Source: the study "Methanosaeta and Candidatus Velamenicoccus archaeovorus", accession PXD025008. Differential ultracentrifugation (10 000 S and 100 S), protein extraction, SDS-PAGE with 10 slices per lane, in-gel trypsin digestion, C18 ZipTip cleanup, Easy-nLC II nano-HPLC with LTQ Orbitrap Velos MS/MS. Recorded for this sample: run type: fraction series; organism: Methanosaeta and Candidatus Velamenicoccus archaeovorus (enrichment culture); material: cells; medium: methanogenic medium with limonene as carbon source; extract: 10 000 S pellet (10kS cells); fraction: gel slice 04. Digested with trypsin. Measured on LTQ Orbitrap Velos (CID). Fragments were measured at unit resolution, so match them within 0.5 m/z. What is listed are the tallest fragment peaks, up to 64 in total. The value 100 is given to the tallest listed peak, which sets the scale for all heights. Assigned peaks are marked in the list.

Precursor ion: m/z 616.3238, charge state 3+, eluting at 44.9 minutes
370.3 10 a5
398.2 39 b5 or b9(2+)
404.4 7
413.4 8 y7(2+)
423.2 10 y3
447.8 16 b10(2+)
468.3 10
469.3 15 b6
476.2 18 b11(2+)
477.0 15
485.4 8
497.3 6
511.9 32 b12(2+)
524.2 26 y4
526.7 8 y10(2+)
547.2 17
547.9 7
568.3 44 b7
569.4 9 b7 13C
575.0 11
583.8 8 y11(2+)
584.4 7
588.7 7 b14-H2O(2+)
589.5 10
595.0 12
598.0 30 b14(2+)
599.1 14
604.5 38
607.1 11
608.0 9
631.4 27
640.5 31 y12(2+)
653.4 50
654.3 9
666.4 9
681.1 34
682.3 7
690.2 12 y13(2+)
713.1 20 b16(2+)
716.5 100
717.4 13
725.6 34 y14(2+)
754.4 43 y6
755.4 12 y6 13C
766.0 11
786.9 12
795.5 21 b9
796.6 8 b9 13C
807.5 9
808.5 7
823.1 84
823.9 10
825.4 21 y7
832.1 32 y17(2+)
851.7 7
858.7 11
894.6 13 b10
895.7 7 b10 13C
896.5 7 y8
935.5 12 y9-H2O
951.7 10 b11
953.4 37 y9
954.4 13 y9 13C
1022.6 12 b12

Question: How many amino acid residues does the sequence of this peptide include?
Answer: 19 residues long.

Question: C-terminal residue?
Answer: Lysine, i.e. K.

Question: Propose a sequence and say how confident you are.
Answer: LAGGVAVINVGAATETEM[Oxidation]K
Reliability: very strong

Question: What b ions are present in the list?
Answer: b6, b7, b9, b10, b11, b12, b14 and b16.

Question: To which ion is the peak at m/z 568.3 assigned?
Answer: Ion b7 is the peak at m/z 568.3: the first 7 residues (LAGGVAV), charge 1+.

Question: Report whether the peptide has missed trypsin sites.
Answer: No, none.

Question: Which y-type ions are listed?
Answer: y3, y4, y6, y7, y8, y9, y10, y11, y12, y13, y14 and y17.